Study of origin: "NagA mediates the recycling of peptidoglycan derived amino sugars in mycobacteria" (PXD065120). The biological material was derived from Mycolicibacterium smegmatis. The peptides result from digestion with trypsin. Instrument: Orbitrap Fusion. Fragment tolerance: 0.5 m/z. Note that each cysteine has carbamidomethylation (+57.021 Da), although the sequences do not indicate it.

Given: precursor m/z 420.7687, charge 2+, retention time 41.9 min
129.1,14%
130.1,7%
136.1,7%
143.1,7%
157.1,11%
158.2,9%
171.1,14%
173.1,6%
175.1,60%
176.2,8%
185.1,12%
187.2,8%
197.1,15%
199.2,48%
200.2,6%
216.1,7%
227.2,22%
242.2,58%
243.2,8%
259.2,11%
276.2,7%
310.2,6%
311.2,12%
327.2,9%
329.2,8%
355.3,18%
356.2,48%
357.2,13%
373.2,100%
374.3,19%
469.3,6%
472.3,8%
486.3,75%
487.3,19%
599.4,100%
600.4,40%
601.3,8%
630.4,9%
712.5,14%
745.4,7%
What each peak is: b2 at 129.1 | y1-H2O at 157.1 | y1 at 175.1 | b3 at 242.2 | y2-NH3 at 259.2 | y2 at 276.2 | a4 at 327.2 | b4 at 355.3 | y3 at 373.2 | y3 iso1 at 374.3 | y4-NH3 at 469.3 | y4 at 486.3 | y4 iso1 at 487.3 | y5 at 599.4 | y5 iso1 at 600.4 | y6 at 712.5
Peptide candidates:
  GAILIPTR (0.99)
Elemental formula: C38H69N11O10 | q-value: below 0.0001 | Precursor neutral mass: 839.523 Da